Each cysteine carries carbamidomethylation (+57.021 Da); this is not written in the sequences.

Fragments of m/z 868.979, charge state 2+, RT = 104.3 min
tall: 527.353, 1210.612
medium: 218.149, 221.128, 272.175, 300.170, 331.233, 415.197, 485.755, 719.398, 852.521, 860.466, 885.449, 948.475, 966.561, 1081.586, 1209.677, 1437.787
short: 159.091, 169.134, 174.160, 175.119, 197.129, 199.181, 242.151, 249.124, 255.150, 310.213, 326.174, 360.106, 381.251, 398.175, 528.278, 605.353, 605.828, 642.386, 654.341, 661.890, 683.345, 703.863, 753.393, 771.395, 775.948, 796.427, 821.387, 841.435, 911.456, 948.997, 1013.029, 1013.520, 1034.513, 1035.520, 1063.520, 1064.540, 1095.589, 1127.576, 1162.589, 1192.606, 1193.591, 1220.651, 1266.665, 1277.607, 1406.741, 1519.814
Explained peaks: 527.35 [y5] | 1210.61 [b10] | 1081.59 [y10] | 415.20 [b3] | 272.18 [a2] | 218.15 [y2] | 852.52 [y8] | 331.23 [y3] | 860.47 [precursor-NH3++] | 719.40 [y13++] | 1209.68 [y11] | 966.56 [y9] | 1437.79 [y13] | 885.45 [b7] | 300.17 [b2] | 1095.59 [b9] | 771.40 [b6] | 159.09 [imm(W)] | 169.13 [internal-PV-CO] | 197.13 [internal-PV] | 642.39 [y6] | 661.89 [y12++] | 605.35 [y11++] | 1406.74 [b12] | 310.21 [internal-PVL] | 1193.59 [b10-NH3] | 381.25 [internal-PVLA] | 1192.61 [b10-H2O] | 528.28 [b4] | 1519.81 [b13] | 775.95 [y14++] | 654.34 [b11++] | 753.39 [b6-H2O] | 703.86 [b12++]
Leading candidate: WLDLKDNPLDPVLAK (prob. 0.99)
Modifications: none
Chemical formula: C81H129N19O23
Calculated mass: 1735.9509 Da
Intensity explained: 69%
Bonds covered: 12 of 14
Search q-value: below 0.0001
Neutral mass: 1735.943 Da

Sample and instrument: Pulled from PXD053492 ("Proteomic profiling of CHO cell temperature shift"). Organism(s): Cricetulus griseus. Recorded for this sample: strain: CHO-K1 (monoclonal antibody producing); material: cells; medium: SFM-II; treatment: temperature shift to 31 °C. The sample was digested using trypsin. Recorded with HCD fragmentation (instrument: Orbitrap Eclipse).